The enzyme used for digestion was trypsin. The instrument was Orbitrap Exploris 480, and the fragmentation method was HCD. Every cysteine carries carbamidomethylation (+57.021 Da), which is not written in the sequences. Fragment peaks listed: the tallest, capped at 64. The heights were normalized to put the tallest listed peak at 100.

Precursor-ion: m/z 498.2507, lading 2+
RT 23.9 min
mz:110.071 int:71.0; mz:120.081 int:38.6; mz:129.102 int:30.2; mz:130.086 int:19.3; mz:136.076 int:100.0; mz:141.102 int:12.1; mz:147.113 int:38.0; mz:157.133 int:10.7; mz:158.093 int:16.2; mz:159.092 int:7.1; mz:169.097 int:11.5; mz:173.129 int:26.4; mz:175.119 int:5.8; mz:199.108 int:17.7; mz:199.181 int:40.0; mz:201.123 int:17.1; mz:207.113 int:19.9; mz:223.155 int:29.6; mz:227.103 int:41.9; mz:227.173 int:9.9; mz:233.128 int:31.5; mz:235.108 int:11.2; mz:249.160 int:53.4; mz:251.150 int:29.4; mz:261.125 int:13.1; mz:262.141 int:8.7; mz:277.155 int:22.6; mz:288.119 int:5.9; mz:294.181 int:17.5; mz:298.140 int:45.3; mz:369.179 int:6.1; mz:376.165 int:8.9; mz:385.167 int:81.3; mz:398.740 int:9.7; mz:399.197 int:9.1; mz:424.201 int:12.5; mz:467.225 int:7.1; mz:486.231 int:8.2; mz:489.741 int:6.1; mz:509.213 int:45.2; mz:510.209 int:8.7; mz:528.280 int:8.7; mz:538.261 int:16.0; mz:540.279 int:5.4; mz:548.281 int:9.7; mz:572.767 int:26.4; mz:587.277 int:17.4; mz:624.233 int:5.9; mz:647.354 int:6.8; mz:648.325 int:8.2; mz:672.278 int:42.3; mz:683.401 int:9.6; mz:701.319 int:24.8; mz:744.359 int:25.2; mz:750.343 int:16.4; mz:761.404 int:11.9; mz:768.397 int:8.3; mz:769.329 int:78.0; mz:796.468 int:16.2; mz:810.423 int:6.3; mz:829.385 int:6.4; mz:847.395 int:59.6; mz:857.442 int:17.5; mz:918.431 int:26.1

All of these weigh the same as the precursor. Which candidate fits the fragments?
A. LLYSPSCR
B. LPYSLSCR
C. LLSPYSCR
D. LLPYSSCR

D, peptide LLPYSSCR. Ion matches (b and y): 4 for A, 1 for B, 4 for C and 6 for D.

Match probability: 0.90
Ion assignments: 175.119 is y1; 509.213 is y4; 672.278 is y5; 769.329 is y6; 385.167 is y6++; 227.173 is b2; 158.093 is y1-NH3; 376.165 is y6-H2O++; 199.181 is a2; 489.741 is precursor-NH3++; 136.076 is imm. Y
Likely also present: IYAPEAPYTSHDK, charge 3, m/z 497.91; its peaks: 147.113 is y1; 262.141 is y2; 277.155 is b2; 399.197 is y3; 486.231 is y4; 587.277 is y5; 750.343 is y6; 847.395 is y7; 918.431 is y8